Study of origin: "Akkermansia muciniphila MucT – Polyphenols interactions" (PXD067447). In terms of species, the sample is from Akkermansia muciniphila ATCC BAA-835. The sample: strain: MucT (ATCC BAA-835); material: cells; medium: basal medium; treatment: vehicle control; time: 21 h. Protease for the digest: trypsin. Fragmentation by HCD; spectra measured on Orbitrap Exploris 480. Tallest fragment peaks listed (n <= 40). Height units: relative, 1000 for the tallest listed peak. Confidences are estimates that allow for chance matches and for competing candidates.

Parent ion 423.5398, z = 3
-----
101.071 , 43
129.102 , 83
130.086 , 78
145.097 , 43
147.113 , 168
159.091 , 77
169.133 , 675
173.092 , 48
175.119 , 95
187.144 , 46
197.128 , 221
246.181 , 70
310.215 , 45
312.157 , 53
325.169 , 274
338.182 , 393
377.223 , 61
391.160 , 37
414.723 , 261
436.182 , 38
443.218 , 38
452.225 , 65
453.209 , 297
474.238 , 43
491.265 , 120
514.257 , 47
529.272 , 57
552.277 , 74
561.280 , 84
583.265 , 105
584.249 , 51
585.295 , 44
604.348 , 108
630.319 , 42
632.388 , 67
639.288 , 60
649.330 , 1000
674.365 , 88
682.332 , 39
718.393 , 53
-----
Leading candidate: SREVGTWYDR
Chance of being right: 0.90
Monoisotopic mass: 1267.5945 Da | Precursor mass error: +2.4 ppm | Source protein: Non-specific serine/threonine protein kinase (Amuc_1769, B2UMN1) | Organism: Akkermansia muciniphila | Measured neutral mass: 1267.598 Da
Fragment matches: 159.091 W immonium, 175.119 y1, 436.182 y3-NH3, 453.209 y3, 529.272 b5, 630.319 b6, 639.288 y4